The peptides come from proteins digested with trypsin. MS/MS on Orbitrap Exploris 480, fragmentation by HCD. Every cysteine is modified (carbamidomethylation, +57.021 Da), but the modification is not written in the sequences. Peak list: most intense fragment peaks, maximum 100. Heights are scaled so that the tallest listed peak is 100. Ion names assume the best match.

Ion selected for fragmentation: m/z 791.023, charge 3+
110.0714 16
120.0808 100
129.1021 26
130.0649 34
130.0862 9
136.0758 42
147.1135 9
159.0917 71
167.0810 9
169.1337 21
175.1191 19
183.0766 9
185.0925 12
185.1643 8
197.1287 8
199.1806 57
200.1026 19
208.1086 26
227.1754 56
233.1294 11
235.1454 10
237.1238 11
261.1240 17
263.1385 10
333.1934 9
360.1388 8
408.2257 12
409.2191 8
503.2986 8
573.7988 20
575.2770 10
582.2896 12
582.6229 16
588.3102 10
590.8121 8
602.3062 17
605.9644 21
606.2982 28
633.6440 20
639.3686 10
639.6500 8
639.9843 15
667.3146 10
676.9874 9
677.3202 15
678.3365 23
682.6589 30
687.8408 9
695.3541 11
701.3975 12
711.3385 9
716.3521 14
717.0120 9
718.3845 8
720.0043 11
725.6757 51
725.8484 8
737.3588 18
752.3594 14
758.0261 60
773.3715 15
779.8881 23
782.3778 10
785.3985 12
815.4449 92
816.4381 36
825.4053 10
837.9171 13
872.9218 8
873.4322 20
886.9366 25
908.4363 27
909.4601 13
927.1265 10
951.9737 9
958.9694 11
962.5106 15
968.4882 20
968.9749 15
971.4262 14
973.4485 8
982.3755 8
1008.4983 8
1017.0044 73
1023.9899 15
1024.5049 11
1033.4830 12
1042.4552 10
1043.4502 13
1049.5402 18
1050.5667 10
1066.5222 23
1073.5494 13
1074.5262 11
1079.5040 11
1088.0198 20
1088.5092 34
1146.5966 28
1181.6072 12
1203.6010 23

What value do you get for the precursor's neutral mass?
Using (m/z − 1.00728) × 3, the mass is 2370.047 Da.

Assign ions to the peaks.
147.1135 = y1, 333.1934 = y2, 503.2986 = y4, 718.3845 = y6, 815.4449 = y7, 408.2257 = y7++, 962.5106 = y8, 1049.5402 = y9, 1146.5966 = y10, 573.7988 = y10++, 1203.6010 = y11, 602.3062 = y11++, 695.3541 = y12++, 200.1026 = b2, 360.1388 = b3, 982.3755 = b8, 129.1021 = y1-H2O, 130.0862 = y1-NH3, 183.0766 = b2-NH3, 120.0808 = imm F, 159.0917 = imm W

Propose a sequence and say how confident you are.
AQCSFSWDWGPSFPSQGIWK - secure

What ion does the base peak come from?
The ion at m/z 120.0808 is imm F, corresponding to the immonium ion of phenylalanine.